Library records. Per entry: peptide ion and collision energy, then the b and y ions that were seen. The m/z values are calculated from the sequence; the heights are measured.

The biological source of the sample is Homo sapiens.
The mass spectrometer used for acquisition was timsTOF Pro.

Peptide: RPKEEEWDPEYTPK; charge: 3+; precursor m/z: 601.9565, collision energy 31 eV
- 244.166 | 32 "y2"
- 254.161 | 40 "b2"
- 345.213 | 31 "y3"
- 367.690 | 90 "y6²⁺"
- 382.256 | 20 "b3"
- 385.196 | 54 "b6²⁺"
- 478.235 | 34 "b7²⁺"
- 508.277 | 31 "y4"
- 511.299 | 28 "b4"
- 518.243 | 54 "y8²⁺"
- 535.749 | 40 "b8²⁺"
- 584.275 | 16 "b9²⁺"
- 637.319 | 40 "y5"
- 640.341 | 24 "b5"
- 648.796 | 20 "b10²⁺"
- 730.328 | 32 "b11²⁺"
- 734.372 | 100 "y6"
- 769.384 | 40 "b6"
- 780.852 | 16 "b12²⁺"
- 849.399 | 26 "y7"
- 955.463 | 7 "b7"
- 1035.478 | 23 "y8"
- 1070.490 | 6 "b8"
- 1296.585 | 7 "b10"

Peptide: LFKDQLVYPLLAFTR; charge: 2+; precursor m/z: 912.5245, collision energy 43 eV
- 261.160 | 58 "b2"
- 276.167 | 51 "y2"
- 423.235 | 27 "y3"
- 494.272 | 53 "y4"
- 504.282 | 41 "b4"
- 607.356 | 43 "y5"
- 632.340 | 66 "b5"
- 720.440 | 12 "y6"
- 745.424 | 78 "b6"
- 817.493 | 59 "y7"
- 844.493 | 75 "b7"
- 980.556 | 100 "y8"
- 1007.556 | 13 "b8"
- 1079.625 | 52 "y9"
- 1104.609 | 60 "b9"
- 1192.709 | 30 "y10"
- 1320.767 | 61 "y11"
- 1330.777 | 25 "b11"
- 1435.794 | 63 "y12"

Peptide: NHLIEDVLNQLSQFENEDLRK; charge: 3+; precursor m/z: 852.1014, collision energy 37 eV
- 252.109 | 96 "b2"
- 361.677 | 53 "b6²⁺"
- 365.193 | 24 "b3"
- 416.298 | 100 "y3"
- 452.230 | 42 "y7²⁺"
- 478.277 | 44 "b4"
- 524.775 | 59 "b9²⁺"
- 588.804 | 51 "b10²⁺"
- 589.794 | 44 "y9²⁺"
- 607.320 | 10 "b5"
- 633.310 | 50 "y10²⁺"
- 645.346 | 91 "b11²⁺"
- 660.367 | 36 "y5"
- 689.852 | 69 "y11²⁺"
- 722.347 | 21 "b6"
- 753.881 | 79 "y12²⁺"
- 774.410 | 39 "y6"
- 821.415 | 33 "b7"
- 903.453 | 9 "y7"
- 916.979 | 50 "y15²⁺"
- 934.499 | 29 "b8"
- 1039.013 | 9 "y17²⁺"
- 1048.542 | 28 "b9"
- 1050.521 | 21 "y8"
- 1070.003 | 23 "b18²⁺"
- 1095.556 | 55 "y18²⁺"
- 1152.098 | 24 "y19²⁺"
- 1176.601 | 10 "b10"
- 1178.580 | 9 "y9"
- 1204.596 | 40 "b20²⁺"
- 1506.755 | 48 "y12"

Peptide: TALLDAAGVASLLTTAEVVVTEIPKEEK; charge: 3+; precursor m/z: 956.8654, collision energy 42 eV
- 276.155 | 14 "y2"
- 286.176 | 82 "b3"
- 399.260 | 54 "b4"
- 405.198 | 14 "y3"
- 514.287 | 71 "b5"
- 533.293 | 30 "y4"
- 585.324 | 29 "b6"
- 586.332 | 34 "y10²⁺"
- 630.346 | 29 "y5"
- 656.361 | 39 "b7"
- 713.383 | 25 "b8"
- 812.451 | 13 "b9"
- 872.472 | 49 "y7"
- 893.496 | 59 "y16²⁺"
- 950.038 | 70 "y17²⁺"
- 1029.073 | 14 "y19²⁺"
- 1072.589 | 75 "y9"
- 1107.117 | 63 "y21²⁺"
- 1142.636 | 100 "y22²⁺"
- 1171.657 | 14 "y10"
- 1196.688 | 42 "b13"
- 1235.668 | 37 "y24²⁺"
- 1292.210 | 51 "y25²⁺"

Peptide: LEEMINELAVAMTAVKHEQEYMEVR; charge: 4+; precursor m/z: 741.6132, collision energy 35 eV
- 243.134 | 21 "b2"
- 274.187 | 9 "y2"
- 372.177 | 21 "b3"
- 403.230 | 10 "y3"
- 503.217 | 18 "b4"
- 534.270 | 16 "y4"
- 610.772 | 10 "y9²⁺"
- 616.301 | 9 "b5"
- 697.334 | 4 "y5"
- 724.354 | 17 "y11²⁺"
- 730.344 | 17 "b6"
- 759.872 | 19 "y12²⁺"
- 810.396 | 32 "y13²⁺"
- 859.387 | 9 "b7"
- 875.916 | 100 "y14²⁺"
- 911.435 | 28 "y15²⁺"
- 954.435 | 18 "y7"
- 960.969 | 21 "y16²⁺"
- 972.471 | 5 "b8"
- 996.487 | 42 "y17²⁺"
- 1043.508 | 4 "b9"
- 1053.030 | 11 "y18²⁺"
- 1083.478 | 19 "y8"
- 1117.551 | 19 "y19²⁺"
- 1174.572 | 18 "y20²⁺"
- 1220.536 | 9 "y9"
- 1296.635 | 11 "y22²⁺"
- 1348.631 | 5 "y10"

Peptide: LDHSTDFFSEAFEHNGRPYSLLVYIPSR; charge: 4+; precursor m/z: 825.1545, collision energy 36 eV
- 227.108 | 35 "b4²⁺"
- 359.204 | 21 "y3"
- 366.177 | 77 "b3"
- 453.209 | 43 "b4"
- 472.288 | 19 "y4"
- 525.730 | 100 "b9²⁺"
- 554.257 | 9 "b5"
- 635.351 | 91 "y5"
- 669.284 | 62 "b6"
- 732.422 | 36 "y12²⁺"
- 734.420 | 9 "y6"
- 760.933 | 18 "y13²⁺"
- 816.352 | 19 "b7"
- 817.954 | 33 "y14²⁺"
- 847.504 | 37 "y7"
- 886.484 | 74 "y15²⁺"
- 951.005 | 38 "y16²⁺"
- 1024.539 | 39 "y17²⁺"
- 1047.620 | 40 "y9"
- 1168.095 | 43 "y20²⁺"
- 1282.596 | 19 "b22²⁺"

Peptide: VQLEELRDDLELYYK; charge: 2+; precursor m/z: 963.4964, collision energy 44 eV
- 228.134 | 44 "b2"
- 310.176 | 82 "y2"
- 341.218 | 44 "b3"
- 470.261 | 54 "b4"
- 473.239 | 72 "y3"
- 586.324 | 54 "y4"
- 599.304 | 32 "b5"
- 712.388 | 50 "b6"
- 715.366 | 14 "y5"
- 828.450 | 100 "y6"
- 1098.543 | 14 "b9"
- 1340.669 | 27 "b11"
- 1453.753 | 73 "b12"

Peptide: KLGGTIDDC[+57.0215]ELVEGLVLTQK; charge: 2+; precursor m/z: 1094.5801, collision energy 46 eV
- 275.171 | 56 "y2"
- 376.219 | 24 "y3"
- 489.303 | 100 "y4"
- 570.361 | 42 "b6"
- 588.372 | 44 "y5"
- 685.388 | 48 "b7"
- 758.477 | 42 "y7"
- 800.415 | 98 "b8"
- 887.520 | 54 "y8"
- 1089.488 | 82 "b10"
- 1099.672 | 22 "y10"
- 1301.641 | 22 "b12"

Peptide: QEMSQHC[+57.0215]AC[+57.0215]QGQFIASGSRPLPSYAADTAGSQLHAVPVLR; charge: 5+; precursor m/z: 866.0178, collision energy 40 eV
- 258.108 | 34 "b2"
- 389.149 | 27 "b3"
- 396.248 | 42 "y7²⁺"
- 476.181 | 44 "b4"
- 484.324 | 93 "y4"
- 486.687 | 51 "b8²⁺"
- 560.335 | 41 "y10²⁺"
- 566.702 | 58 "b9²⁺"
- 583.393 | 46 "y5"
- 588.846 | 41 "y11²⁺"
- 604.240 | 50 "b5"
- 624.365 | 54 "y12²⁺"
- 630.731 | 33 "b10²⁺"
- 654.430 | 86 "y6"
- 659.242 | 33 "b11²⁺"
- 674.888 | 67 "y13²⁺"
- 723.271 | 58 "b12²⁺"
- 732.402 | 79 "y14²⁺"
- 741.298 | 18 "b6"
- 767.920 | 30 "y15²⁺"
- 791.489 | 100 "y7"
- 796.806 | 29 "b13²⁺"
- 803.439 | 58 "y16²⁺"
- 853.348 | 26 "b14²⁺"
- 888.866 | 37 "b15²⁺"
- 901.329 | 8 "b7"
- 904.573 | 17 "y8"
- 972.366 | 29 "b8"
- 977.013 | 17 "y19²⁺"
- 1032.631 | 17 "y9"
- 1082.081 | 17 "y21²⁺"
- 1132.397 | 31 "b9"
- 1187.528 | 19 "b21²⁺"
- 1247.722 | 38 "y12"
- 1275.675 | 60 "y25²⁺"
- 1311.193 | 50 "y26²⁺"
- 1396.620 | 39 "b25²⁺"

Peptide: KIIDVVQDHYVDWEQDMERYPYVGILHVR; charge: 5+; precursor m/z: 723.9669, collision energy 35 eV
- 242.186 | 51 "b2"
- 274.187 | 11 "y2"
- 355.270 | 10 "b3"
- 411.246 | 75 "y3"
- 456.263 | 23 "b8²⁺"
- 470.297 | 31 "b4"
- 524.330 | 80 "y4"
- 527.314 | 53 "y9²⁺"
- 569.366 | 22 "b5"
- 606.325 | 28 "b10²⁺"
- 637.414 | 11 "y5"
- 655.859 | 48 "b11²⁺"
- 668.434 | 66 "b6"
- 694.436 | 59 "y6"
- 751.417 | 24 "y12²⁺"
- 793.504 | 40 "y7"
- 806.412 | 12 "b13²⁺"
- 816.938 | 44 "y13²⁺"
- 938.480 | 100 "y15²⁺"
- 1153.555 | 39 "y18²⁺"

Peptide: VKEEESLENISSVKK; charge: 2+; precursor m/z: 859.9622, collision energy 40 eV
- 228.171 | 58 "b2"
- 275.208 | 100 "y2"
- 357.213 | 41 "b3"
- 374.276 | 18 "y3"
- 461.308 | 41 "y4"
- 486.256 | 39 "b4"
- 548.340 | 8 "y5"
- 615.298 | 51 "b5"
- 661.424 | 61 "y6"
- 702.330 | 9 "b6"
- 775.467 | 45 "y7"
- 815.415 | 40 "b7"
- 904.510 | 25 "y8"
- 1104.626 | 48 "y10"
- 1171.584 | 25 "b10"
- 1233.668 | 40 "y11"

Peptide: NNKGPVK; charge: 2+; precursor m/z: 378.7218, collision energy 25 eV
- 343.234 | 14 "y3"
- 400.255 | 59 "y4"
- 414.210 | 67 "b4"
- 511.262 | 55 "b5"
- 528.350 | 100 "y5"
- 642.393 | 53 "y6"

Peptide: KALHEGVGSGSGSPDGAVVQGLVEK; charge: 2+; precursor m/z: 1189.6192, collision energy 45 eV
- 450.282 | 86 "b4"
- 579.325 | 46 "b5"
- 735.415 | 88 "b7"
- 772.456 | 100 "y7"
- 999.583 | 26 "y10"
- 1023.522 | 24 "b11"

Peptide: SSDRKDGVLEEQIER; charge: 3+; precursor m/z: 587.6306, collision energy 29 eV
- 417.246 | 16 "y3"
- 423.209 | 64 "b8²⁺"
- 544.273 | 100 "b10²⁺"
- 545.304 | 16 "y4"
- 574.294 | 67 "b5"
- 672.823 | 18 "b12²⁺"
- 674.347 | 30 "y5"
- 689.321 | 42 "b6"
- 746.343 | 22 "b7"
- 803.389 | 45 "y6"
- 845.411 | 36 "b8"
- 916.473 | 37 "y7"
- 958.495 | 88 "b9"
- 1072.563 | 40 "y9"